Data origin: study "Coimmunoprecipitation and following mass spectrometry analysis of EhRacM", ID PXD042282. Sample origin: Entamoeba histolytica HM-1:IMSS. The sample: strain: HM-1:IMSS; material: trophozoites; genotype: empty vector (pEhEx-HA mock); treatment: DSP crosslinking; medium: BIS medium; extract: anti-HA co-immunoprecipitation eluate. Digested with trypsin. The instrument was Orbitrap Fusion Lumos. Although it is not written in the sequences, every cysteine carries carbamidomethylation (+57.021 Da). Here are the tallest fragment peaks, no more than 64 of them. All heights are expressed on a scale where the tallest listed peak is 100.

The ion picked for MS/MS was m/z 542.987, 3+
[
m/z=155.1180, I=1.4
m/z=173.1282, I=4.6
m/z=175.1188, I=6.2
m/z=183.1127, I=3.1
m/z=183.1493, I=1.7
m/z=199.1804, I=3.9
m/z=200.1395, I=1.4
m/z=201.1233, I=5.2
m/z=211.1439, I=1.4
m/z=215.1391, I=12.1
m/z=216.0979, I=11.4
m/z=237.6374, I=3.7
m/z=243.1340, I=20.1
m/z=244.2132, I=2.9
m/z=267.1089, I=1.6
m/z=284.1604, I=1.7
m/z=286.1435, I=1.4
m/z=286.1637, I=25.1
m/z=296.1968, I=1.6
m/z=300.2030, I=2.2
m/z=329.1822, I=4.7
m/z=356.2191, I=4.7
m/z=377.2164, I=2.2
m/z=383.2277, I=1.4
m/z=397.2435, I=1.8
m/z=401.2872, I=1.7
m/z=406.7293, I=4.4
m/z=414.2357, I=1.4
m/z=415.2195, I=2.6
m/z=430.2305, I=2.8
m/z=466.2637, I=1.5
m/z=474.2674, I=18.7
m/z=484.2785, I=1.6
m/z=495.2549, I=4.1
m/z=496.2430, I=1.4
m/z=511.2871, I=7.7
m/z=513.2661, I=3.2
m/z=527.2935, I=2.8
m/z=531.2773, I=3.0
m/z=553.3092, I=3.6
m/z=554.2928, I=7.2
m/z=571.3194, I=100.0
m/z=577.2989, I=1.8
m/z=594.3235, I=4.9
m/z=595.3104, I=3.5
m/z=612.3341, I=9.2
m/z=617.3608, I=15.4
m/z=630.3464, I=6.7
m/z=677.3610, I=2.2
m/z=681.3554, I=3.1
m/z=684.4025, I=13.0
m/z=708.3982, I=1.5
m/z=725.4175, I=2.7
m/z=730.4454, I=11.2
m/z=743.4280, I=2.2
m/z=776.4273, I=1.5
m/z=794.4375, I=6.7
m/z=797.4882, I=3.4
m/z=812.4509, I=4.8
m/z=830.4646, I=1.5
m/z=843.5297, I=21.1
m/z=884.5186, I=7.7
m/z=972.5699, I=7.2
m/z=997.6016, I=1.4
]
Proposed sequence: TNLTTVISLLPPTTR - very strong
Mods: none; Calculated monoisotopic mass: 1625.9352 Da; Cleavages seen: 12 of 14; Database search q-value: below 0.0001; Source protein: Protein transport protein SEC23 (EHI_008730, A0A8U0WPW4); Protein positions: 132-146; Measured neutral mass: 1625.939 Da; Order not shown by the fragments: T1-N2
Explained peaks: 571.3194 = y(5), 286.1637 = y(5)++, 474.2674 = y(4), 684.4025 = y(6), 215.1391 = int(LT), 216.0979 = b(2), 612.3341 = b(6)-H2O, 884.5186 = y(8), 554.2928 = y(5)-NH3, 630.3464 = b(6), 175.1188 = y(1), 201.1233 = int(TV), 812.4509 = b(8)-H2O, 329.1822 = b(3), 173.1282 = int(TV-CO), 237.6374 = y(4)++, 553.3092 = y(5)-H2O, 797.4882 = y(7), 513.2661 = b(5)-H2O, 183.1127 = int(TV-H2O), 531.2773 = b(5), 430.2305 = b(4), 725.4175 = b(7)-H2O, 743.4280 = b(7), 377.2164 = y(3), 183.1493 = int(LP-CO), 830.4646 = b(8), 211.1439 = int(LP), 997.6016 = y(9)